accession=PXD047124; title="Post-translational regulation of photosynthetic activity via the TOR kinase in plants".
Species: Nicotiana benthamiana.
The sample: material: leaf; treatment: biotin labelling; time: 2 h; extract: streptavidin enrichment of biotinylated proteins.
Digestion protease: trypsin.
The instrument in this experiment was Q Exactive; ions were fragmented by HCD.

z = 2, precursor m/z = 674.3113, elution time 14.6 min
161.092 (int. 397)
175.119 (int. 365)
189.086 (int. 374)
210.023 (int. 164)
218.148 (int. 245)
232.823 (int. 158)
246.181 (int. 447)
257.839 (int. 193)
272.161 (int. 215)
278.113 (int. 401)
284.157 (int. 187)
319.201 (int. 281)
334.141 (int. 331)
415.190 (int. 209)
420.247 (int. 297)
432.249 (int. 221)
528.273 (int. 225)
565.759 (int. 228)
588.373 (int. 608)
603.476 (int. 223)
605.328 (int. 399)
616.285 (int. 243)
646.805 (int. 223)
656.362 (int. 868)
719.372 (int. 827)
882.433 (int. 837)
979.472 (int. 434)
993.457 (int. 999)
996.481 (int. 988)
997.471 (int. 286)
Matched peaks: 161.092 a2; 189.086 b2; 218.148 y2; 278.113 YN internal; 319.201 y3; 334.141 b3-H2O; 420.247 y4; 605.328 y6; 719.372 y7; 882.433 y8; 996.481 y9
Interpretation: TSYNYNNATTAK (99%)
Measured neutral mass: 1346.608 Da